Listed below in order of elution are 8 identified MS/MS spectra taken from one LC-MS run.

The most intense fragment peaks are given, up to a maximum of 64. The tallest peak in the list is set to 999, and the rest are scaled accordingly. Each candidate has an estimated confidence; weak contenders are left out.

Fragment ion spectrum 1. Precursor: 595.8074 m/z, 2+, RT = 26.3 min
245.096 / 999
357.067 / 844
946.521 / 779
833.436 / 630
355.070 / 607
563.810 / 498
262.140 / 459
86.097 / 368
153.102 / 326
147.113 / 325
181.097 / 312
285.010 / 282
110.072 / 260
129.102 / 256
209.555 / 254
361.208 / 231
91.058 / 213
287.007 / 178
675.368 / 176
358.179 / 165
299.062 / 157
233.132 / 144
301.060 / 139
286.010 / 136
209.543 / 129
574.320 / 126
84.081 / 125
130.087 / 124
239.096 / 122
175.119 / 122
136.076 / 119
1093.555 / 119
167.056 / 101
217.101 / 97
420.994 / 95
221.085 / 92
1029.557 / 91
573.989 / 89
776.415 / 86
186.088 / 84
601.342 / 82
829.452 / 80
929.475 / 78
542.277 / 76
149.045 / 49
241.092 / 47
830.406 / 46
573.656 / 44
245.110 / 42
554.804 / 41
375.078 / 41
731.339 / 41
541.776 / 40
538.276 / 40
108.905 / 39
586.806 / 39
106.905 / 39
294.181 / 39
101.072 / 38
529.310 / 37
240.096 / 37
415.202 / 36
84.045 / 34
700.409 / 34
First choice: PM[Oxidation]LGTTGGVVDK
Match probability: 0.99
Also possible: -
Chemical formula: C50H87N13O18S; Precursor mass error: -0.9 ppm; Cleavages seen: 10 of 11; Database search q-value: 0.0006; Source protein: Large ribosomal subunit protein uL24 (rplX, Q0K630); Organism: Cupriavidus necator; Stretches of unproven order: none
Assigned peaks: imm(K-17) at 84.08, imm(L/I) at 86.10, y1-18 at 129.10, y1-17 at 130.09, y1 at 147.11, b2-64 at 181.10, a2 at 217.10, b2 at 245.10, y2-17 at 245.11, y2 at 262.14, b3-64 at 294.18, b3 at 358.18, y3 at 361.21, b4 at 415.20, y11-18(2+) at 538.28, p-64(2+) at 563.81, y6 at 574.32, p-18(2+) at 586.81, y7 at 675.37, b8 at 731.34, y8 at 776.42, b9 at 830.41, y9 at 833.44, b10 at 929.48, y10 at 946.52, y11-64 at 1029.56, y11 at 1093.56

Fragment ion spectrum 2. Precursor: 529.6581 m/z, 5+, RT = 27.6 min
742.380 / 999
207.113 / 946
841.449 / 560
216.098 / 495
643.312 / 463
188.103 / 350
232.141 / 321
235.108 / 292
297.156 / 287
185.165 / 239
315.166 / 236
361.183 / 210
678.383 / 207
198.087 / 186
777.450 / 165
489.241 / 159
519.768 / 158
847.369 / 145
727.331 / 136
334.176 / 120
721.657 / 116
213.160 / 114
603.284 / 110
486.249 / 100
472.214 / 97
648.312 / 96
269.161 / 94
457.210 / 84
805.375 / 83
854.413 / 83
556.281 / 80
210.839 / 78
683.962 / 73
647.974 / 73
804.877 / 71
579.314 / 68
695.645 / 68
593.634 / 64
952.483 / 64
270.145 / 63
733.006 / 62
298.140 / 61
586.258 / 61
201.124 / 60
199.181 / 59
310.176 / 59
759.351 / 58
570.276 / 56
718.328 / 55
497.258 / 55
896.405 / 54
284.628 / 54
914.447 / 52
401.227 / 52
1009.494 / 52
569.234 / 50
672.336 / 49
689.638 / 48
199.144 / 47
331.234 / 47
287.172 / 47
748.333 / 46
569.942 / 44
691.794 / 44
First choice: SFVLIC[Carbamidomethyl]HDRDVPSKGDDVNQEGR isolated at M+1
Match probability: 0.90
Also possible: -
Chemical formula: C110H175N35O39S; Cleavages seen: 8 of 22; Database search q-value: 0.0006; Source protein: Phospholipid-binding protein (H16_A0492, Q0KEC9); Organism: Cupriavidus necator; Stretches of unproven order: S1-F2, I5-D17, G22-R23
Assigned peaks: a2 at 207.11, y2 at 232.14, b2 at 235.11, b3 at 334.18, y3 at 361.18, y4-17 at 472.21, y4 at 489.24, y5-17 at 586.26, y5 at 603.28, b17(3+) at 647.97, b17(3+) M+1 at 648.31, y19(3+) at 733.01

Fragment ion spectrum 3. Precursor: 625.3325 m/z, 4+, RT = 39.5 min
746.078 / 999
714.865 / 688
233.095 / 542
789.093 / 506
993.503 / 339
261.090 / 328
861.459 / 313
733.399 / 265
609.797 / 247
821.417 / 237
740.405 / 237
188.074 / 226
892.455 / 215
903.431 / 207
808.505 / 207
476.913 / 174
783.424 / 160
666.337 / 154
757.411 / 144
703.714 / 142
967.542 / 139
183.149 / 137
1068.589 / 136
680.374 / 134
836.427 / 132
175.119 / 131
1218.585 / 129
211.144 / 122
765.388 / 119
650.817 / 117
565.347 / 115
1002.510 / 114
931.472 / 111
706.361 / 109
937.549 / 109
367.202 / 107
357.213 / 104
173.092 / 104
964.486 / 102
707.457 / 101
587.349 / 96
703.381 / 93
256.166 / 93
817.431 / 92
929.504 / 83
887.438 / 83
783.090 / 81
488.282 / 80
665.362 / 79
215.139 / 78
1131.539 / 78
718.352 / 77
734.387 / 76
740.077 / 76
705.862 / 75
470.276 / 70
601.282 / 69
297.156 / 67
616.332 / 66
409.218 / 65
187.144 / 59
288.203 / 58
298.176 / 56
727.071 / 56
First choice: MEGGIRLPLTPLSEANHDYVRK isolated at M+2
Match probability: 0.99
Also possible: -
Chemical formula: C109H178N32O33S; Cleavages seen: 13 of 21; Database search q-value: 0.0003; Source protein: 4-hydroxy-tetrahydrodipicolinate synthase (dapA, Q0KCC6); Organism: Cupriavidus necator; Stretches of unproven order: G4-L7, P8-L9, S13-E14, Y19-K22
Assigned peaks: internal-LP-28 at 183.15, internal-LT-28 at 187.14, internal-LP at 211.14, internal-LT at 215.14, a2 at 233.10, b2 at 261.09, internal-PLS at 298.18, y6(2+) at 409.22, y12(3+) at 476.91, y4 at 565.35, y10-17(2+) at 601.28, y10(2+) at 609.80, y11(2+) at 666.34, y5 at 680.37, y12-18(2+) at 705.86, y12-18(2+) M+1 at 706.36, y12(2+) at 714.87, y19(3+) at 727.07, y20(3+) at 746.08, b7 at 757.41, y13(2+) at 765.39, b15(2+) at 783.42, y21(3+) at 789.09, y6 at 817.43, y15-18(2+) at 861.46, y7 at 931.47, b9 at 967.54, y8 at 1002.51, b10 at 1068.59, y10 at 1218.59

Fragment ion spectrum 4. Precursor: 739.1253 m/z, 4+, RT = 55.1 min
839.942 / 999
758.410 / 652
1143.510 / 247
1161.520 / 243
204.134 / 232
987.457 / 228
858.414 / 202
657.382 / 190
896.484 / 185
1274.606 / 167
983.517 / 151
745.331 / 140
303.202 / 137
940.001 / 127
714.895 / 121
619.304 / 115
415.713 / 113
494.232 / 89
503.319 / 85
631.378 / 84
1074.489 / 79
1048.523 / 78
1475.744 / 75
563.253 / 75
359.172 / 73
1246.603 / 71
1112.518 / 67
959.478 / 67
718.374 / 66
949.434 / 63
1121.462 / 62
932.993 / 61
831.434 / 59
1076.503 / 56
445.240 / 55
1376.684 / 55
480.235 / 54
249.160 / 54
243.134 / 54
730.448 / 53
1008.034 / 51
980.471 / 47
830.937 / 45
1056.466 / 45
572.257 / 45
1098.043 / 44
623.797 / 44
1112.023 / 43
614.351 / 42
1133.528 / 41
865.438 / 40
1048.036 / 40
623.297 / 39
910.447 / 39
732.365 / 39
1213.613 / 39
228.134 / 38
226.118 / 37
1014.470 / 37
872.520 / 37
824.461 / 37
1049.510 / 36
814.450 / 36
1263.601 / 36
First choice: FDRYYLESSLYSDGRVEAAVQSLVGK isolated at M+1
Match probability: 0.99
Also possible: -
Chemical formula: C132H202N34O43; Cleavages seen: 16 of 25; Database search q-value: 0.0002; Source protein: Arginine--tRNA ligase (argS, Q0KFB0); Organism: Cupriavidus necator; Stretches of unproven order: F1-Y5, G14-E17, S22-L23, G25-K26
Assigned peaks: y2 at 204.13, internal-VQ at 228.13, internal-LE at 243.13, y3 at 303.20, b7(2+) at 494.23, y5 at 503.32, b9-18(2+) at 572.26, y6-17 at 614.35, y6 at 631.38, y13(2+) at 657.38, y14(2+) at 714.90, y7 at 730.45, b5 at 745.33, y15(2+) at 758.41, y16-18(2+) at 830.94, y16-17(2+) at 831.43, y16(2+) at 839.94, b6 at 858.41, y9 at 872.52, y17(2+) at 896.48, y18(2+) at 940.00, y19(2+) at 983.52, b7 at 987.46, y20(2+) at 1048.04, b8 at 1074.49, b18(2+) at 1076.50, b19(2+) at 1112.02, b19(2+) M+1 at 1112.52, a9 at 1133.53, b9-18 at 1143.51, b9 at 1161.52, a10 at 1246.60, b10 at 1274.61

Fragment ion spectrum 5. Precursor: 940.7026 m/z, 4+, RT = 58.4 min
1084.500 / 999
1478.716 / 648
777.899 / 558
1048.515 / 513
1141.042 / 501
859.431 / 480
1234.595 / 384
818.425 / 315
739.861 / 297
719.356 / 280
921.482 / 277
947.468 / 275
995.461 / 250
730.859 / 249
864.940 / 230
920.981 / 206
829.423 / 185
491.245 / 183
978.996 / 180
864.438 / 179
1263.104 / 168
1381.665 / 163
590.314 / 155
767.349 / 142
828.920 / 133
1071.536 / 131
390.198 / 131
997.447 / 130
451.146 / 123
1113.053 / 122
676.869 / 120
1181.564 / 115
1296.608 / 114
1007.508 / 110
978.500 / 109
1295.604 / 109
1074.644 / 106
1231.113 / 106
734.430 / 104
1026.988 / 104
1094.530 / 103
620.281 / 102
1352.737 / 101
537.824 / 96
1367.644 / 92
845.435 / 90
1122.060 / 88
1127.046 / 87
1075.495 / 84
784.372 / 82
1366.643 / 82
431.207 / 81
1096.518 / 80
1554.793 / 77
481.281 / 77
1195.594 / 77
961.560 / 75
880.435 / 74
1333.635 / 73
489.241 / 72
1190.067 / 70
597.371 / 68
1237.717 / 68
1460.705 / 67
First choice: RLVVEHGGLLYDSDYYGDDLPFWTEVEVTGGEK isolated at M+1
Match probability: 0.99
Also possible: -
Chemical formula: C171H248N40O56; Cleavages seen: 19 of 32; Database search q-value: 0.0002; Stretches of unproven order: R1-E5, G7-L9, Y11-D12, S13-D14, Y16-D18, G30-K33
Assigned peaks: y4 at 390.20, internal-PFW at 431.21, internal-YGDD at 451.15, b9(2+) at 481.28, y5 at 491.25, b10(2+) at 537.82, y6 at 590.31, b5 at 597.37, b12(2+) at 676.87, y7 at 719.36, y13-18(2+) at 730.86, b6 at 734.43, y13(2+) at 739.86, b14(2+) at 777.90, y8 at 818.43, b15(2+) at 859.43, y9 at 947.47, b9 at 961.56, b18(2+) at 1026.99, y10 at 1048.52, b10 at 1074.64, b19-18(2+) at 1075.50, b19(2+) at 1084.50, b20(2+) at 1141.04, y11 at 1234.60, b22(2+) at 1263.10, b12 at 1352.74, y12 at 1381.67, y13-18 at 1460.71, y13 at 1478.72, b14 at 1554.79

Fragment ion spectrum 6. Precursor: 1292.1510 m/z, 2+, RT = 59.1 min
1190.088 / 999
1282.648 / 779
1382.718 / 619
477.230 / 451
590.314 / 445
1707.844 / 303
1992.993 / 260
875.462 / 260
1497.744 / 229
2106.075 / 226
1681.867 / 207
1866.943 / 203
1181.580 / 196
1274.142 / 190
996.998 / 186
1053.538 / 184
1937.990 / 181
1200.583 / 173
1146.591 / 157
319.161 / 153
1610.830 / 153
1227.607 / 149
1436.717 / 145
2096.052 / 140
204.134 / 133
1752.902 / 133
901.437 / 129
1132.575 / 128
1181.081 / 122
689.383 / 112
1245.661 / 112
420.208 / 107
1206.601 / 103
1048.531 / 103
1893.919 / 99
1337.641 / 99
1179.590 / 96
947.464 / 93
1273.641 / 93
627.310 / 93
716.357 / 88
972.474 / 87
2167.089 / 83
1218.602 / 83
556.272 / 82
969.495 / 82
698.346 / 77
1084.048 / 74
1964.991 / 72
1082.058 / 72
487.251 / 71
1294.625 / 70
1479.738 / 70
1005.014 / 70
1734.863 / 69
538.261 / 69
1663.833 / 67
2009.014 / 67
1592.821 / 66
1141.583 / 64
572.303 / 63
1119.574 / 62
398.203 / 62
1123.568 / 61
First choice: GLSSAASAANAAIDHVRDWVLGTN[Deamidated]GK isolated at M+1
Match probability: 0.90
Also possible: -
Chemical formula: C110H176N34O38; Cleavages seen: 23 of 25; Source protein: Malate dehydrogenase (mdh, Q0K8F5); Organism: Cupriavidus necator; Stretches of unproven order: G1-L2
Assigned peaks: y2 at 204.13, y3 at 319.16, b5-18 at 398.20, y4 at 420.21, y5 at 477.23, b6 at 487.25, b7-18 at 556.27, y6-18 at 572.30, y6 at 590.31, b8-18 at 627.31, y7 at 689.38, b9-18 at 698.35, b9 at 716.36, y8 at 875.46, b11 at 901.44, b19(2+) at 947.46, y18(2+) at 969.50, b12 at 972.47, b20(2+) at 997.00, y19(2+) at 1005.01, y20(2+) at 1048.53, b21(2+) at 1053.54, b22(2+) at 1082.06, y21(2+) at 1084.05, y22(2+) at 1119.57, b23-18(2+) at 1123.57, b23(2+) at 1132.58, y10 at 1146.59, b24-18(2+) at 1181.08, b24-17(2+) at 1181.58, b24(2+) at 1190.09, b14 at 1200.58, y24(2+) at 1206.60, b25(2+) at 1218.60, y11 at 1245.66, p-18(2+) at 1282.65, b15 at 1337.64, y12 at 1382.72, b16 at 1436.72, y13-18 at 1479.74, y13 at 1497.74, b17 at 1592.82, y14 at 1610.83, y15 at 1681.87, b18 at 1707.84, y16 at 1752.90, y17 at 1866.94, b19 at 1893.92, y18 at 1937.99, a20 at 1964.99, b20 at 1992.99, y19 at 2009.01, y20 at 2096.05, b21 at 2106.08, y21 at 2167.09

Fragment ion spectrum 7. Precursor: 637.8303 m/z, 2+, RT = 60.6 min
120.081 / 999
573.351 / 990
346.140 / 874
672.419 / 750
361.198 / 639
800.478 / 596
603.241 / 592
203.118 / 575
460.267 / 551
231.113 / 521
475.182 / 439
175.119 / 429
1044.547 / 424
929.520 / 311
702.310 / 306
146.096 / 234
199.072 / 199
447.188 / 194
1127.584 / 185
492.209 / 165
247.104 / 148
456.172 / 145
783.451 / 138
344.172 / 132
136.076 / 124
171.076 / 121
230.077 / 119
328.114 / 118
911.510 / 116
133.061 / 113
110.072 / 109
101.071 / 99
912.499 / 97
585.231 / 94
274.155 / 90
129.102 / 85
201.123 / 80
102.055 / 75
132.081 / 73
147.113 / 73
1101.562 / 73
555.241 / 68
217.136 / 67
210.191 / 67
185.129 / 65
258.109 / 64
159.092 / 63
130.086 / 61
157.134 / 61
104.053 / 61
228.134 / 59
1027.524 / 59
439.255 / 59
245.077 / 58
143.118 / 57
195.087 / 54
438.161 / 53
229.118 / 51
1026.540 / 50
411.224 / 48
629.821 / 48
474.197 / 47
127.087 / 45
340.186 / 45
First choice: [Delta:H(2)C(2)]-FGDEQVLVWR
Match probability: 0.85
Also possible: -
Precursor mass error: +0.4 ppm; Cleavages seen: 9 of 9; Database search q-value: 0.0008; Source protein: 2,3-bisphosphoglycerate-dependent phosphoglycerate mutase (gpmA, Q0KET8); Organism: Cupriavidus necator; Stretches of unproven order: none
Assigned peaks: imm(Q) at 101.07, imm(E) at 102.06, imm(F) at 120.08, a1 at 146.10, imm(W) at 159.09, y1 at 175.12, a2 at 203.12, internal-QV at 228.13, b2 at 231.11, internal-DE at 245.08, internal-EQ at 258.11, y2-17 at 344.17, b3 at 346.14, y2 at 361.20, a4 at 447.19, y3 at 460.27, b4 at 475.18, y4 at 573.35, b5-18 at 585.23, b5 at 603.24, y5 at 672.42, b6 at 702.31, y6-17 at 783.45, y6 at 800.48, y7-18 at 911.51, y7-17 at 912.50, y7 at 929.52, y8-18 at 1026.54, y8-17 at 1027.52, y8 at 1044.55, y9 at 1101.56

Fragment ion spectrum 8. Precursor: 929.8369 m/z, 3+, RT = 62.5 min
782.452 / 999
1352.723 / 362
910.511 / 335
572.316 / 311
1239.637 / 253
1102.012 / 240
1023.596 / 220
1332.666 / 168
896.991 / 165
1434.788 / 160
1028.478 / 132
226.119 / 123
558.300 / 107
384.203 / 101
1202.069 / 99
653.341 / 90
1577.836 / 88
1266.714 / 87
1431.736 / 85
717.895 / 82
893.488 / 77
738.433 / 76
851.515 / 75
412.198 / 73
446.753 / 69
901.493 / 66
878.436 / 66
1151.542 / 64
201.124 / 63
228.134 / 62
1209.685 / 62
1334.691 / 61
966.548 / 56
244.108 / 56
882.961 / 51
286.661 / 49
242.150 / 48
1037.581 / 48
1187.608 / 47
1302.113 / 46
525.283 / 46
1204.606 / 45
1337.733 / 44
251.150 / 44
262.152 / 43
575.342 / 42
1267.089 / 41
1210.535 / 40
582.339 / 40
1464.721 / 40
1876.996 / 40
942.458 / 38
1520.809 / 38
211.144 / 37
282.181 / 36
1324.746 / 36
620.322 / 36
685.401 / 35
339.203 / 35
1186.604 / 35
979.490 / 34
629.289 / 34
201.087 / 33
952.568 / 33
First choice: FLLHAGVIDASDLPAGWLQPLPATQR isolated at M+1
Match probability: 0.99
Also possible: -
Chemical formula: C129H200N34O35; Cleavages seen: 15 of 25; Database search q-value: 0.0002; Source protein: Succinylglutamate desuccinylase (H16_A0092, Q0KFH7); Organism: Cupriavidus necator; Stretches of unproven order: F1-A5, G6-V7, S11-D12, P22-R26
Assigned peaks: internal-LP at 211.14, internal-QP at 226.12, internal-AGV at 228.13, internal-LQ at 242.15, internal-GW at 244.11, internal-LH at 251.15, internal-LPA at 282.18, y5(2+) at 286.66, internal-LQP at 339.20, internal-PAGW at 412.20, y8-18(2+) at 446.75, internal-WLQP at 525.28, y5 at 572.32, b5 at 582.34, b12(2+) at 620.32, internal-PAGWLQ at 653.34, y6 at 685.40, y13(2+) at 717.90, b7 at 738.43, y7 at 782.45, b8 at 851.52, y8-17 at 893.49, y8 at 910.51, b9 at 966.55, y9 at 1023.60, b10 at 1037.58, y10 at 1209.69, b12 at 1239.64, y12 at 1337.73, b13 at 1352.72, y13 at 1434.79, b15 at 1520.81, b16 at 1577.84, b18 at 1877.00

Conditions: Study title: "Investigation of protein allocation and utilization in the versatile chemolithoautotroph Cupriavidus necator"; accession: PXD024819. organism=Cupriavidus necator H16. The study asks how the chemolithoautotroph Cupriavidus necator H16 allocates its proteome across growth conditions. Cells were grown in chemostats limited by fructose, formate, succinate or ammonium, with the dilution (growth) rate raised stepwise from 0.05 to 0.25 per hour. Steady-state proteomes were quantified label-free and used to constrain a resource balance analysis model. Recorded for this sample: strain: H16 (DSM 428); genome: GCA_000009285.2; material: whole cells; setting: chemostat steady state; medium: minimal medium, ammonium limitation (fructose carbon source); dilution rate: 0.20 per hour. Digestion of the proteins employed trypsin. Peptides were fragmented with HCD and the spectra were recorded on Q Exactive HF.